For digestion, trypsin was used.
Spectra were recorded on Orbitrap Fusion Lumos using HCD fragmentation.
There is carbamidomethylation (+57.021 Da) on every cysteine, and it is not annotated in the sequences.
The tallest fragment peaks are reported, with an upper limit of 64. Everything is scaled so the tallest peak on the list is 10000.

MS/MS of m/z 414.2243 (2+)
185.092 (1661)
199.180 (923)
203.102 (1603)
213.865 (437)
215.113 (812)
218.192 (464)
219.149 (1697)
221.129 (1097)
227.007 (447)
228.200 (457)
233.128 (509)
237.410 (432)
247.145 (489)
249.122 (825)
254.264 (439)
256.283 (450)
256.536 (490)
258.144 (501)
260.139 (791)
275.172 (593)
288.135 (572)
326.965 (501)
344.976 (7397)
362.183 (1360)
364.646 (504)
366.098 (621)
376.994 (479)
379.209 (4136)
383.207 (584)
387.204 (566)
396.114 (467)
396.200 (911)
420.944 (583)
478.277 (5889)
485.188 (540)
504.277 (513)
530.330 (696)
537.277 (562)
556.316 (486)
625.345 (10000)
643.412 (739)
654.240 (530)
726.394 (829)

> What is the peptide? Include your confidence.
TTFVFGR
Certainty: confident, 99%

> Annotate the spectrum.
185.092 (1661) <b2-18>
199.180 (923) <?>
203.102 (1603) <b2>
213.865 (437) <?>
215.113 (812) <y2-17>
218.192 (464) <?>
219.149 (1697) <int FV-28>
221.129 (1097) <int TF-28>
227.007 (447) <?>
228.200 (457) <?>
233.128 (509) <?>
237.410 (432) <?>
247.145 (489) <int FV>
249.122 (825) <int TF>
254.264 (439) <?>
256.283 (450) <?>
256.536 (490) <?>
258.144 (501) <?>
260.139 (791) <?>
275.172 (593) <?>
288.135 (572) <?>
326.965 (501) <?>
344.976 (7397) <?>
362.183 (1360) <y3-17>
364.646 (504) <?>
366.098 (621) <?>
376.994 (479) <?>
379.209 (4136) <y3>
383.207 (584) <?>
387.204 (566) <?>
396.114 (467) <?>
396.200 (911) <?>
420.944 (583) <?>
478.277 (5889) <y4>
485.188 (540) <?>
504.277 (513) <?>
530.330 (696) <?>
537.277 (562) <?>
556.316 (486) <?>
625.345 (10000) <y5>
643.412 (739) <?>
654.240 (530) <?>
726.394 (829) <y6>

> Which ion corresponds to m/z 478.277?
At m/z 478.277 the ion is y4, which denotes the last 4 residues (VFGR), charge 1+.

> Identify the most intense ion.
The ion y5 gives the peak at m/z 625.345; it corresponds to the last 5 residues (FVFGR), charge 1+.

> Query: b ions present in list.
b2.

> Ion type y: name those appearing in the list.
y3, y4, y5 and y6.